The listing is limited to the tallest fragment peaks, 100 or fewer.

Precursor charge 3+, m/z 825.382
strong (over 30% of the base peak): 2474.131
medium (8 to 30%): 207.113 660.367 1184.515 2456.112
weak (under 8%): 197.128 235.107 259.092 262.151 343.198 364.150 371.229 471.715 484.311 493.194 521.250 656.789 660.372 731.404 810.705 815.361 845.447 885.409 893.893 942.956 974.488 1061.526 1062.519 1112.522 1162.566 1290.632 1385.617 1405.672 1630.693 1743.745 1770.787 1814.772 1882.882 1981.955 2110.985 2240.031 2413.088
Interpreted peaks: a2 at 207.11; b2 at 235.11; y2 at 262.15; b3 at 364.15; b4 at 493.19; y6 at 660.37; y7 at 731.40; y8 at 845.45; y16^2 at 885.41; y9 at 974.49; y10 at 1061.53; y11 at 1162.57; b10 at 1184.52; y12 at 1290.63; b15 at 1743.75; b16 at 1814.77; y17 at 1882.88; y18 at 1981.96; y19 at 2110.99; y20 at 2240.03; parent at 2474.13
Proposed peptide: SFEEVINLVDQTSENAPTTVSR plus a calcium ion in place of two protons (+37.947 Da), site not determined 90%
Protein: Serine/threonine-protein kinase/endoribonuclease IRE1 (ERN1, O75460); Residues: 399-420; Organism: Homo sapiens; Neutral mass: 2473.124 Da

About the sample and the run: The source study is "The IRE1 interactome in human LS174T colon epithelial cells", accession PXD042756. The sample under study is from Homo sapiens. Recorded for this sample: strain: LS174T; material: colon epithelial cell line. Peptides were produced with trypsin as the protease. Data acquired on Q Exactive. Multiply charged fragments may be listed at their singly charged m/z, since the data were charge-deconvoluted.